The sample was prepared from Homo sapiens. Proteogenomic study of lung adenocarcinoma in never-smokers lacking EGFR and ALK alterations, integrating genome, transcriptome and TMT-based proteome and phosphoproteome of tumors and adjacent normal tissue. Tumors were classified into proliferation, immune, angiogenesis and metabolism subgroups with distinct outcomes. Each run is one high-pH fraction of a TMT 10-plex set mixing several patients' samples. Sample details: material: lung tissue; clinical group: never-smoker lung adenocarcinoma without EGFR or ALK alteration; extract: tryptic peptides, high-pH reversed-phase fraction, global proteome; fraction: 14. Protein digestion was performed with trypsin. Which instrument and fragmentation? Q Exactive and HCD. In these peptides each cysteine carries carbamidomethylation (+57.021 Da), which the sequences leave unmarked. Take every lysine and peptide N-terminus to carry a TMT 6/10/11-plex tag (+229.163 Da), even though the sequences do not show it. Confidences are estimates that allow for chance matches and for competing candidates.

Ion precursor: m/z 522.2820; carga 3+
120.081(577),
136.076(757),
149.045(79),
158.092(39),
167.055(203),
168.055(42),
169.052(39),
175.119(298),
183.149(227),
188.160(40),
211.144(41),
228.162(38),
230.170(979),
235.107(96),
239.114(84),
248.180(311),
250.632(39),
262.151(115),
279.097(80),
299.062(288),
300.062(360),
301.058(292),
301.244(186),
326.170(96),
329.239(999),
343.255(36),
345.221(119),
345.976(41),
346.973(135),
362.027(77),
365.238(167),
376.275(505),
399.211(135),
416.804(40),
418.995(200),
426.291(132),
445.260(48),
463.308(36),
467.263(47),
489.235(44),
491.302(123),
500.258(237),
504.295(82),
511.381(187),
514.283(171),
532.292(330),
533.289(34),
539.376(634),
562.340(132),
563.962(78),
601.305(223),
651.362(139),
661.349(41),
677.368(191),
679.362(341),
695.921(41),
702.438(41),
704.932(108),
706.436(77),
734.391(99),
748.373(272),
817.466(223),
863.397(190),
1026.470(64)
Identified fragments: 175.119 y1+ +R | 262.151 y2+ +S | 399.211 y3+ +H | 500.258 y4+ +T | 250.632 y4++ | 601.305 y5+ +T | 748.373 y6+ +F | 863.397 y7+ +D | 1026.470 y8+ +Y | 329.239 b1+ +V | 426.291 b2+ +P | 539.376 b3+ +I | 702.438 b4+ +Y | 817.466 b5+ +D | 158.092 y1-NH3+ | 301.244 a1+ | 511.381 a3+ | 183.149 internal PI-CO | 211.144 internal PI | 239.114 internal TH | 279.097 internal YD | 489.235 internal PIYD | 120.081 imm. F | 136.076 imm. Y | 230.170 tag ion
Call: VPIYDFTTHSR
How sure: secure, 99%
Calculated monoisotopic mass: 1563.8248 Da
Explained intensity: 56%
Measured neutral mass: 1563.824 Da
Order taken from the database: none